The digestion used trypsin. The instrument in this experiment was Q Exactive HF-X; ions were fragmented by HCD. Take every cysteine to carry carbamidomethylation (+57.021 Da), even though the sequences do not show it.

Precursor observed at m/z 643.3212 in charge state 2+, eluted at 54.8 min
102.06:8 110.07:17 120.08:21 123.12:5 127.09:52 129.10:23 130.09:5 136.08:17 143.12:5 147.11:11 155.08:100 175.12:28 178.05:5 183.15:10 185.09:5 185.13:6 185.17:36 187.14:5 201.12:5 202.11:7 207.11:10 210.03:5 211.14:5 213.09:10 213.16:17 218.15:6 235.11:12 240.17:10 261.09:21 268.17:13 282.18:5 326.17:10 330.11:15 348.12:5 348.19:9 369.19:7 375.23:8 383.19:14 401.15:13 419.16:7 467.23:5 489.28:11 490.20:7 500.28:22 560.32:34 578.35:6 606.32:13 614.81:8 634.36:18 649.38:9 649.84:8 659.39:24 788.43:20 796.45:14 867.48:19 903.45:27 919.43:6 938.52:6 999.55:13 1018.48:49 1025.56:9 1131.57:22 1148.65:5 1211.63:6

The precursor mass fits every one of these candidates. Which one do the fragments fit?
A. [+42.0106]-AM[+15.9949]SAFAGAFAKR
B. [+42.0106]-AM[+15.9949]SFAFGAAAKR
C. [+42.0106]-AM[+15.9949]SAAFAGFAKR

Candidate C.

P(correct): 99%
Matched peaks: y1 (175.12), y5 (578.35), y6 (649.38), y7 (796.45), y8 (867.48), y9 (938.52), y10 (1025.56), b2 (261.09), b3 (348.12), b4 (419.16), b5 (490.20), b3-H2O (330.11), b4-H2O (401.15), imm(F) (120.08)